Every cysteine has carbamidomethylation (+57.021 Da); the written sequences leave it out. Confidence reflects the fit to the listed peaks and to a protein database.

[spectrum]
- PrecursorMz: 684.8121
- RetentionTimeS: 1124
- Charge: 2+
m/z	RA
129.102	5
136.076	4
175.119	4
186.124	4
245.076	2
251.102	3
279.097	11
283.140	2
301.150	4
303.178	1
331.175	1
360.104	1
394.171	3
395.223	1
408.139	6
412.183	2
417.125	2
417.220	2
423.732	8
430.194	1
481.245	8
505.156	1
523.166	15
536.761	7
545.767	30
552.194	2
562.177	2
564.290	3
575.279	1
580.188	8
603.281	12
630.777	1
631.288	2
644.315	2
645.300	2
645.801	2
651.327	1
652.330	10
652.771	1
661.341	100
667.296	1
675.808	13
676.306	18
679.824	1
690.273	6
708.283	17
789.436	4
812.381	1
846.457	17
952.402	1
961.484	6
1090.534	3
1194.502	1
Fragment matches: 175.119 is y1, 303.178 is y2, 417.220 is y3, 564.290 is y4, 661.341 is y5, 331.175 is y5(2+), 789.436 is y6, 395.223 is y6(2+), 846.457 is y7, 423.732 is y7(2+), 961.484 is y8, 481.245 is y8(2+), 1090.534 is y9, 545.767 is y9(2+), 603.281 is y10(2+), 279.097 is b2, 408.139 is b3, 523.166 is b4, 580.188 is b5, 708.283 is b6, 952.402 is b8, 1194.502 is b10, 644.315 is y5-17, 536.761 is y9-18(2+), 505.156 is b4-18, 562.177 is b5-18, 690.273 is b6-18, 394.171 is b7-18(2+), 251.102 is a2, 552.194 is a5, 675.808 is precursor-18(2+), 186.124 is internal-GK, 245.076 is internal-DE, 301.150 is internal-DGK, 360.104 is internal-DED, 417.125 is internal-DEDG, 430.194 is internal-EDGK, 136.076 is Y immonium, 676.306 is precursor-18(2+) iso1
Candidate peptides: {"YDEDGKPFNQR": 0.99}
Calculated monoisotopic mass: 1367.6106 Da; Mass error: -0.7 ppm; Measured neutral mass: 1367.610 Da

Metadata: The method of fragmentation was HCD. The peptides are synthetic standards.